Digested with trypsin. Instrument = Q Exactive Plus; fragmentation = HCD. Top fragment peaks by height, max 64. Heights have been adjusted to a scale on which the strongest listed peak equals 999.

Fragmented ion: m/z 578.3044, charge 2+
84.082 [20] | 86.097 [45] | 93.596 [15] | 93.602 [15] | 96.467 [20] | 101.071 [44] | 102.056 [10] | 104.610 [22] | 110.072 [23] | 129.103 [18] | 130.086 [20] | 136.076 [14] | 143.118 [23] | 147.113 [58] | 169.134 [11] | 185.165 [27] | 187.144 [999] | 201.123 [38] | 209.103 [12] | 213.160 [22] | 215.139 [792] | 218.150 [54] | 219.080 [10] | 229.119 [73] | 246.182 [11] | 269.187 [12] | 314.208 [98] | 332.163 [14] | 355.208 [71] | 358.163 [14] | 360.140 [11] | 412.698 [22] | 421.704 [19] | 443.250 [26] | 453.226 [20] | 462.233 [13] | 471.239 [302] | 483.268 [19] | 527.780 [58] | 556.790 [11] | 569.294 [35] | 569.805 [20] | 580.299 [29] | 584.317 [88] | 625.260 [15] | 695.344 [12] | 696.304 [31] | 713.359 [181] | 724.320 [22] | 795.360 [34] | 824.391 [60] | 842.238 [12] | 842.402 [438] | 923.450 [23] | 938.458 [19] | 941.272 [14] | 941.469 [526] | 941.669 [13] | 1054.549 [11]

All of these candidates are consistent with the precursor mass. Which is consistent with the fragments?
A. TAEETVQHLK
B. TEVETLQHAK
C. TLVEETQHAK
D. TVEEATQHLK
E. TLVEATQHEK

C fits best.

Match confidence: firm
Labelled peaks: {"y1": 147.113, "y2": 218.150, "y3": 355.208, "y4": 483.268, "y5": 584.317, "y6": 713.359, "y7": 842.402, "y7^2": 421.704, "y8": 941.469, "y8^2": 471.239, "y9": 1054.549, "y9^2": 527.780, "b2": 215.139, "b3": 314.208, "b4": 443.250, "b8": 938.458, "y1-H2O": 129.103, "y1-NH3": 130.086, "y2-NH3": 201.123, "y6-H2O": 695.344, "y7-H2O": 824.391, "y7-H2O^2": 412.698, "y8-H2O^2": 462.233, "a2": 187.144, "parent-H2O^2": 569.294, "int. LV-CO": 185.165, "int. HA": 209.103, "int. LV": 213.160, "int. VE": 229.119, "int. VEE": 358.163, "int. EET": 360.140, "imm. K-NH3": 84.082, "imm. L/I": 86.097, "imm. Q": 101.071, "imm. E": 102.056, "imm. H": 110.072}